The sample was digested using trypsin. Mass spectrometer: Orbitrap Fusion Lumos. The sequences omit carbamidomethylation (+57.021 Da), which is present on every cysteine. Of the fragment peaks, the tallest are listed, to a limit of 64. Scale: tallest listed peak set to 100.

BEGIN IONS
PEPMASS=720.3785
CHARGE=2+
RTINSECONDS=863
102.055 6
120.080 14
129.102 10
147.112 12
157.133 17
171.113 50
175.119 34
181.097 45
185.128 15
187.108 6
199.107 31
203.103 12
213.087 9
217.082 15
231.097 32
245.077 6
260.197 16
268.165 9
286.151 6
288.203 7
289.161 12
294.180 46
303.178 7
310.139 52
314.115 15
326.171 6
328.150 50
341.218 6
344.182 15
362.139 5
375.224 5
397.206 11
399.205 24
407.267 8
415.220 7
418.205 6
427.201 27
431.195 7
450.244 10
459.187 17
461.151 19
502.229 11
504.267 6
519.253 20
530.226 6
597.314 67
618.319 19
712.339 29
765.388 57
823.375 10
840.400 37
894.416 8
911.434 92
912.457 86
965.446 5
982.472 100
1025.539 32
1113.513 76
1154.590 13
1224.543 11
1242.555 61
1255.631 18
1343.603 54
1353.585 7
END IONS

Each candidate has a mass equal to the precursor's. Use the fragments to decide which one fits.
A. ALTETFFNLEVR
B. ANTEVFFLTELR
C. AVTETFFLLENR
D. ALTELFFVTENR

D, i.e. ALTELFFVTENR. Tally of matched b and y ions: 6 for A, 2 for B, 4 for C and 12 for D.

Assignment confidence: 99%
Assigned peaks: {"102.055": "Imm-E", "120.080": "Imm-F", "157.133": "a2", "175.119": "y1", "185.128": "b2", "268.165": "b3-H2O", "289.161": "y2", "326.171": "internal LTE-H2O", "344.182": "internal LTE", "397.206": "b4-H2O", "415.220": "b4", "418.205": "y3", "502.229": "y4-NH3", "504.267": "y8-H2O++", "519.253": "y4", "618.319": "y5", "765.388": "y6", "912.457": "y7", "1025.539": "y8", "1154.590": "y9", "1255.631": "y10"}